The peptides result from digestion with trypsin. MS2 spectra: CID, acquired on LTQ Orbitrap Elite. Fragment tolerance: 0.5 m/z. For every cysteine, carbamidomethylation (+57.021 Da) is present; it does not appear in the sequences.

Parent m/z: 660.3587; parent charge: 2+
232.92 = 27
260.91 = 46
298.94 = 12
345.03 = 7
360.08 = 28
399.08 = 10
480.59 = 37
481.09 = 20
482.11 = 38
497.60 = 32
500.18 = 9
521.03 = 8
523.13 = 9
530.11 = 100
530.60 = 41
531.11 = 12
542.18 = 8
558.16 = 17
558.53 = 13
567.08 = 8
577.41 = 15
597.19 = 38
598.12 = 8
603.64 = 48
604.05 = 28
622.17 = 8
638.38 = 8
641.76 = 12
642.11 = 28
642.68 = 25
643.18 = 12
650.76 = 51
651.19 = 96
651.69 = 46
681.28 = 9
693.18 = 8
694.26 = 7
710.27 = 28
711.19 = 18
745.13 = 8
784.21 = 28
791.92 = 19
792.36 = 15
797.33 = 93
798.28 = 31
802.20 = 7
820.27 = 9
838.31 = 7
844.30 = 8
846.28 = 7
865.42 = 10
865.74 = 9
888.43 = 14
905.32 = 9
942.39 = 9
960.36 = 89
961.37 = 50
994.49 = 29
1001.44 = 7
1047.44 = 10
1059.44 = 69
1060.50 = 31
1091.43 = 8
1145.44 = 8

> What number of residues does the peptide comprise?
Residues: 11.

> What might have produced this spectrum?
IFVYSIDHAVR, 0.99

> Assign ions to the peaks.
ion	m/z
y3+	345.03
y4+	482.11
y5+	597.19
y6+	710.27
y7+	797.33
y7++	399.08
y8+	960.36
y8++	480.59
y9+	1059.44
y9++	530.11
y10++	603.64
b2+	260.91
b3+	360.08
b4+	523.13
b7+	838.31
b10+	1145.44
y6-NH3+	693.18
y8-H2O+	942.39
y9-H2O++	521.03
b7-H2O+	820.27
prec-H2O++	651.19
y5+ isotope	598.12
y7+ isotope	798.28
y8+ isotope	961.37
y9+ isotope	1060.50